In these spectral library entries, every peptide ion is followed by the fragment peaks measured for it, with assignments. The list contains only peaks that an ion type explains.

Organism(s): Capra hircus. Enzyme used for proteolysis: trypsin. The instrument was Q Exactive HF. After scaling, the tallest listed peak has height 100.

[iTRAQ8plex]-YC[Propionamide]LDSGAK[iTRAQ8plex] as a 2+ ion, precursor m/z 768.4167
136.0760/11 [immonium Y]; 403.1617/8 [int(C[Propionamide]LD)]; 440.2767/38 [a1]; 451.3125/50 [y1]; 468.2713/100 [b1]; 522.3549/11 [y2]; 579.3737/11 [y3]; 614.3282/29 [a2]; 642.3203/39 [b2]; 666.4018/38 [y4]
727.4081/8 [a3]; 755.4082/13 [b3]; 781.4277/12 [y5]; 870.4293/46 [b4]; 894.5292/11 [y6]; 929.4617/8 [a5]; 957.4587/11 [b5]; 1014.4797/22 [b6]; 1067.5271/7 [b7-H2O]; 1068.5653/22 [y7]
1085.5186/18 [b7]
Confidence: 0.90